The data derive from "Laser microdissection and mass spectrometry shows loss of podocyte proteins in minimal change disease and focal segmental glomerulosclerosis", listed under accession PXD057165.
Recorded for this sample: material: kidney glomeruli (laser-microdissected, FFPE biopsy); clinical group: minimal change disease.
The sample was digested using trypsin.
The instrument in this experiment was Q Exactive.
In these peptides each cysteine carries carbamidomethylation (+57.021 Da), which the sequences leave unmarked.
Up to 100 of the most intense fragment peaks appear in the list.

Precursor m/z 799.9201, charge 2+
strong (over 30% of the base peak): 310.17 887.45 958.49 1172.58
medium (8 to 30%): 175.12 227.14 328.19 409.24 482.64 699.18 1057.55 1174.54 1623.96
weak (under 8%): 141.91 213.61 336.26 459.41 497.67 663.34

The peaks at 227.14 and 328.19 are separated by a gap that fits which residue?
A difference of 101.05 is observed; it matches threonine (T), residue mass 101.05.

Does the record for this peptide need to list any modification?
Yes, this peptide carries acetylation on the N-terminus.

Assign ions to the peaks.
175.12: y1 | 227.14: b2 | 310.17: b3-H2O | 328.19: b3 | 409.24: b4-H2O | 887.45: y8 | 958.49: y9 | 1057.55: y10 | 1172.58: y11

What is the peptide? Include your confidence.
[Acetyl]-ALTVDVAGPAPWGFR (confident, 99%)